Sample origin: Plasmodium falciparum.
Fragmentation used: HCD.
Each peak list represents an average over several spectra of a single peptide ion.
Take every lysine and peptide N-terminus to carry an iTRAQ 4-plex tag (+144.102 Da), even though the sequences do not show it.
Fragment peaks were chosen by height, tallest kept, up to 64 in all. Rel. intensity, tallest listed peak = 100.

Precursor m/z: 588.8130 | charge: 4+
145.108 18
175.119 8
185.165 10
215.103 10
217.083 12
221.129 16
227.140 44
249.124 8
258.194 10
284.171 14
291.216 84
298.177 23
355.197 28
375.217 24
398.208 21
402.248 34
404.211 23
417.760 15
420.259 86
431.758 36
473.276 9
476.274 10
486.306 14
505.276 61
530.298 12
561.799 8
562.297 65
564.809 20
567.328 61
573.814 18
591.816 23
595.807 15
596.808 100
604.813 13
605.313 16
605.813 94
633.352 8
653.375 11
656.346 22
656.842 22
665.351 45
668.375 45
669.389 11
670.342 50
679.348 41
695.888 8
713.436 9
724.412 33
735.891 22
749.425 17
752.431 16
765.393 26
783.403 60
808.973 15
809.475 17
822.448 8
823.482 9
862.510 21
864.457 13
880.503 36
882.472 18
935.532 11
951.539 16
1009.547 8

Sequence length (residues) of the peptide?
It contains 16 residues.

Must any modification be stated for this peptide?
Yes. To report: oxidation on M6.

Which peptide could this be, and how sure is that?
KSMNIM[+15.9949]NSFLVDTFEK
Estimated confidence: almost certain

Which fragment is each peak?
[(145.108, "cleaved tag"), (215.103, "VD internal"), (217.083, "DT internal"), (221.129, "TF-CO internal"), (249.124, "TF internal"), (284.171, "y(3)^2"), (291.216, "y(1)"), (375.217, "b(4)^2"), (402.248, "y(2)-H2O"), (420.259, "y(2)"), (431.758, "b(5)^2"), (505.276, "b(6)^2"), (562.297, "b(7)^2"), (567.328, "y(3)"), (596.808, "b(8)-H2O^2"), (605.813, "b(8)^2"), (668.375, "y(4)"), (669.389, "y(4)+i"), (670.342, "b(9)-H2O^2"), (679.348, "b(9)^2"), (735.891, "b(10)^2"), (749.425, "b(4)"), (765.393, "y(5)-H2O"), (783.403, "y(5)"), (862.510, "b(5)"), (864.457, "y(6)-H2O"), (882.472, "y(6)"), (1009.547, "b(6)")]

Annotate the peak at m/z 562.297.
The ion at m/z 562.297 is b(7)^2, corresponding to the first 7 residues (KSMNIMN), charge 2+.

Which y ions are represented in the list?
y1, y2, y3, y4, y5 and y6.

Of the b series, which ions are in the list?
b4, b5, b6, b7, b8, b9 and b10.